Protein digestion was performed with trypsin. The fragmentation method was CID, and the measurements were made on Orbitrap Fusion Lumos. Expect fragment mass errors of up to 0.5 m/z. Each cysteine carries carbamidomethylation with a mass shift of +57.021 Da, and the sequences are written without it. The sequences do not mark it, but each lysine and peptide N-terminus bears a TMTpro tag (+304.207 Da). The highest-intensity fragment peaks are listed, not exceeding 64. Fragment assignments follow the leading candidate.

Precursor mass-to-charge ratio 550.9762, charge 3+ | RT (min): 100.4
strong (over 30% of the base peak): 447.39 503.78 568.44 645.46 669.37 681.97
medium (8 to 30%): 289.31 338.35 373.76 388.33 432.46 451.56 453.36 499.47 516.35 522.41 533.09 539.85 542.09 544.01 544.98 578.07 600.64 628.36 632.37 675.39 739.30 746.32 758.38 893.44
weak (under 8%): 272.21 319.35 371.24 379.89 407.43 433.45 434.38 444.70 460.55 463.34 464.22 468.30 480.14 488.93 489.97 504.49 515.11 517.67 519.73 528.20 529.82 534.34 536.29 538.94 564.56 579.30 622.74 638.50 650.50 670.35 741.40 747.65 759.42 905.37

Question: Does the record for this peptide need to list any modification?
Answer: The answer is no.

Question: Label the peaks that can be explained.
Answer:
ion	m/z
y2 +NR	289.31
y3 +V	388.33
y4 +Q	516.35
y5 +E	645.46
y6 +L	758.38
y6^2	379.89
y7^2 +F	453.36
y8^2 +A	488.93
b3 +ELQ	675.39
b4 +A	746.32
b5 +F	893.44
b5^2	447.39
b6^2 +L	503.78
b7^2 +E	568.44
b8^2 +Q	632.37
b9^2 +V	681.97
b10^2 +N	739.30
y2-NH3	272.21
y5-NH3	628.36
y9-H2O^2	544.01
y6 M+1	759.42

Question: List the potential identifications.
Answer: ELQAFLEQVNR (99%)